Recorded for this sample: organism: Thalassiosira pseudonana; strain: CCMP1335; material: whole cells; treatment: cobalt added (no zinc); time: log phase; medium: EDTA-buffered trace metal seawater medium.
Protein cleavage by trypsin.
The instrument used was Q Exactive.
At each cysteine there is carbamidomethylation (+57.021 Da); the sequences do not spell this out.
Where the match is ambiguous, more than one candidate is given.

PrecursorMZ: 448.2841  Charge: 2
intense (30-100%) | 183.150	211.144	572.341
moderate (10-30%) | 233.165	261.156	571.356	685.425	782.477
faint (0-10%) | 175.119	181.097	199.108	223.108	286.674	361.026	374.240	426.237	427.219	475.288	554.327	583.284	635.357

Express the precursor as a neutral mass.
The neutral mass is 894.554 Da, from (m/z − 1.00728) × 2.

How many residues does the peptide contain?
Peptide length = 8 residues.

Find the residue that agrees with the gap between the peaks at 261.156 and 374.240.
With a residue mass of 113.084, leucine or isoleucine (L/I) matches the gap of 113.084.

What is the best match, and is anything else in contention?
LPLPTLNK
Confidence in the match: almost certain, 99%

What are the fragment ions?
181.097 -> int(PT-H2O), 183.150 -> a2, 199.108 -> int(PT), 211.144 -> b2, 261.156 -> y2, 286.674 -> y5++, 374.240 -> y3, 426.237 -> int(PTLN), 475.288 -> y4, 554.327 -> y5-H2O, 572.341 -> y5, 685.425 -> y6, 782.477 -> y7

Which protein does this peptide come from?
Uncharacterized protein (THAPSDRAFT_1954, B8BSE2, Thalassiosira pseudonana), residues 36 to 43.

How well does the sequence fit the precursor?
Referenced to the computed m/z of 448.2842, the error is -0.2 ppm.